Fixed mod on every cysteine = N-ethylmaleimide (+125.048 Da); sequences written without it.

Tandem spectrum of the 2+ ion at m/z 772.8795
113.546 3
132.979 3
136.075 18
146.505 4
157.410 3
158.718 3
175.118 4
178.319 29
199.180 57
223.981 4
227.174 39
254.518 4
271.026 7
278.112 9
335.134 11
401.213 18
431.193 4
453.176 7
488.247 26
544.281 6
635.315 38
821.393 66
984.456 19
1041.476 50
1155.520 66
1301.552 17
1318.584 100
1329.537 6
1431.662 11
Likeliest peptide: ILYNGYWFSPER (confidence 0.99)
Mods: none
Formula: C75H101N17O19
Precursor mass error: -1.0 ppm
Explained intensity: 88%
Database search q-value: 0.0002
Order not shown by the fragments: P10-E11
Fragment annotation: 175.12 [y1] | 401.21 [y3] | 488.25 [y4] | 635.32 [y5] | 821.39 [y6] | 984.46 [y7] | 1041.48 [y8] | 1155.52 [y9] | 1318.58 [y10] | 1431.66 [y11] | 227.17 [b2] | 1301.55 [y10-NH3] | 544.28 [b5-NH3] | 199.18 [a2] | 278.11 [YN internal] | 335.13 [YNG internal] | 136.08 [imm. Y]

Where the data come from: Species in the dataset: Yarrowia lipolytica and Rhodotorula toruloides. Recorded for this sample: strain: IFO0880; material: cells; method: label-free data-dependent acquisition, Orbitrap Fusion Lumos. Proteins were digested with trypsin. Peptides were fragmented with HCD.